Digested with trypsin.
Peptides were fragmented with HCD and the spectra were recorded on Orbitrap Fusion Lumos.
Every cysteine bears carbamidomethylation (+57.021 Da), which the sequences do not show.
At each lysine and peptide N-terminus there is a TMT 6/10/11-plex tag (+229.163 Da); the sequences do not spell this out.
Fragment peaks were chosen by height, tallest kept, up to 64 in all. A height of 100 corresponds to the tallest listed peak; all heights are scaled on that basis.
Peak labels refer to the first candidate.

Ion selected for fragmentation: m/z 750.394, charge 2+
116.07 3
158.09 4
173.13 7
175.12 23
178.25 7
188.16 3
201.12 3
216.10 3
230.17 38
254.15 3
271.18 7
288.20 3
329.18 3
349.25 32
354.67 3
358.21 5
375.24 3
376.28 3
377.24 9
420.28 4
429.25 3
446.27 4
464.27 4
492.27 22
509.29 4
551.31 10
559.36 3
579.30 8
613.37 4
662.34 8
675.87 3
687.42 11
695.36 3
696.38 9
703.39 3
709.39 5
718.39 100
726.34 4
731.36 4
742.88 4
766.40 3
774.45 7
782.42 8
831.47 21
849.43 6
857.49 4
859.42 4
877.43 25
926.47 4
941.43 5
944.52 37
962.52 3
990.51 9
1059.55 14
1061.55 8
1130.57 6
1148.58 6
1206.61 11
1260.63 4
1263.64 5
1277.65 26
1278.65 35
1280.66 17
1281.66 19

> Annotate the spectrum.
y1-NH3 (158.09) | y1 (175.12) | whole tag (230.17) | y2-NH3 (271.18) | y2 (288.20) | internal-SQI (329.18) | a1 (349.25) | y3-NH3 (358.21) | y3 (375.24) | b1 (377.24) | y4-NH3 (429.25) | y4 (446.27) | a2 (464.27) | b2 (492.27) | a3 (551.31) | y5 (559.36) | b3 (579.30) | b4-CH4SO (662.34) | y6 (687.42) | precursor-CH4SO²⁺ (718.39) | b4 (726.34) | y7 (774.45) | y8-CH4SO (857.49) | b6-CH4SO (877.43) | b6 (941.43) | y9-CH4SO (944.52) | y9-H2O (990.51) | y10-CH4SO (1059.55) | b8-CH4SO (1061.55) | b9-CH4SO (1148.58)

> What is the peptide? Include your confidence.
{"FDSM(ox)SQIASIR": 0.99}

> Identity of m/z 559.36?
At m/z 559.36 the ion is y5, which denotes the last 5 residues (IASIR), charge 1+.

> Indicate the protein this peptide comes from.
Oligoendopeptidase, M3 family (Dhaf_2943, B8FYP3), residues 50 to 60.

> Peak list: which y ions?
y1, y2, y3, y4, y5, y6 and y7.